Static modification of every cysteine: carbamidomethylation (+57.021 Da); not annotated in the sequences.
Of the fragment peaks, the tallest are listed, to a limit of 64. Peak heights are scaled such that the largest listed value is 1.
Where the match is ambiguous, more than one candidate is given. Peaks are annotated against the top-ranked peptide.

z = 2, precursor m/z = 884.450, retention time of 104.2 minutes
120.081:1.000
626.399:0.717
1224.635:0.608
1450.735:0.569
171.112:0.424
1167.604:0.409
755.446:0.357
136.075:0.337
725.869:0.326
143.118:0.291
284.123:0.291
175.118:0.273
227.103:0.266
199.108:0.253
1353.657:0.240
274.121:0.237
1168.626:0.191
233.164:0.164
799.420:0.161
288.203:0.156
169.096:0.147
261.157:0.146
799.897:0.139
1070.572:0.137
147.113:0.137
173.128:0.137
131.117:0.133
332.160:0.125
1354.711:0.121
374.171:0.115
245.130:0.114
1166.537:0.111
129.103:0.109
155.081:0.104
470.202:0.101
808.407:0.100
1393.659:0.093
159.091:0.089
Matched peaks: 120.081 imm F; 143.118 a2; 155.081 GP internal; 159.091 imm W; 171.112 b2; 175.118 y1; 199.108 PE-CO internal; 227.103 PE internal; 245.130 FP internal; 284.123 PEG internal; 288.203 y2; 374.171 FPE internal; 470.202 EGPW internal; 626.399 y5; 725.869 y12(2+); 755.446 y6; 1070.572 y8; 1167.604 y9; 1224.635 y10; 1353.657 y11; 1450.735 y12
Interpretation: AVFPEGPWEEPLQLR [probable]
Calculated monoisotopic mass: 1766.8992 Da; Share of listed intensity explained: 73%; Cleavages seen: 10 of 14; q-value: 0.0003; Measured neutral mass: 1766.885 Da; Order not shown by the fragments: A1-V2, W8-E9, P11-Q13

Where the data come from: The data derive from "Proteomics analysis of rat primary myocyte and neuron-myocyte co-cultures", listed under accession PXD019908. Organism: Rattus norvegicus. Recorded for this sample: material: neonatal cardiomyocyte and sympathetic neuron co-culture cells; treatment: co-culture with sympathetic stellate neurons. The proteins were cleaved with trypsin. Which instrument? Q Exactive.